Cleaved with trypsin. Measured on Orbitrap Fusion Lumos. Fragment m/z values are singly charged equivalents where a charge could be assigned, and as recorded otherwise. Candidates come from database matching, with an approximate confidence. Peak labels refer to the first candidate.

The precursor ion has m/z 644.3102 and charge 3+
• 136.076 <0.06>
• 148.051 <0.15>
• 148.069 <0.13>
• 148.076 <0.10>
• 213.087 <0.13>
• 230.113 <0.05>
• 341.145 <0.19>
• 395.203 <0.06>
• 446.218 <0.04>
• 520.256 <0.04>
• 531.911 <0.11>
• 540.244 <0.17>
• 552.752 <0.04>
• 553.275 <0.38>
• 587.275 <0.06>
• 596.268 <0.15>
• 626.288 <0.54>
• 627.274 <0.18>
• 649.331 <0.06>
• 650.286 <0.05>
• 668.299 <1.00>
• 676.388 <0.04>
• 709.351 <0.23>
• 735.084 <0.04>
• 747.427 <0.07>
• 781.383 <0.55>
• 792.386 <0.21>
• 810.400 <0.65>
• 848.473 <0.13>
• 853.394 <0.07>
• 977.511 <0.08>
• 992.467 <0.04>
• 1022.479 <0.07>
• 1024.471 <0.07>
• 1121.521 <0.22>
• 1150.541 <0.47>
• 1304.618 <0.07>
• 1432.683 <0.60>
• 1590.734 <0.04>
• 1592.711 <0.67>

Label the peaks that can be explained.
136.076 Y immonium, 213.087 internal PD, 341.145 internal PDQ, 395.203 y(3), 446.218 y(8)-18^2, 552.752 y(10)-17^2, 553.275 y(5), 596.268 b(5), 650.286 y(6)-18, 668.299 y(6), 709.351 b(6), 781.383 y(7), 792.386 b(7)-18, 810.400 b(7), 1022.479 b(9), 1024.471 y(9), 1121.521 y(10), 1150.541 b(10)

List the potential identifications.
SEEHLLTPDQLDGTGYR
ID confidence: very strong
Close rivals: n/a

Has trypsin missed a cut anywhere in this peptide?
No, none.

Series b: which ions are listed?
b5, b6, b7, b9 and b10.

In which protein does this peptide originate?
Rho GTPase-activating protein 11A (Arhgap11a, Q80Y19), residues 499 to 515.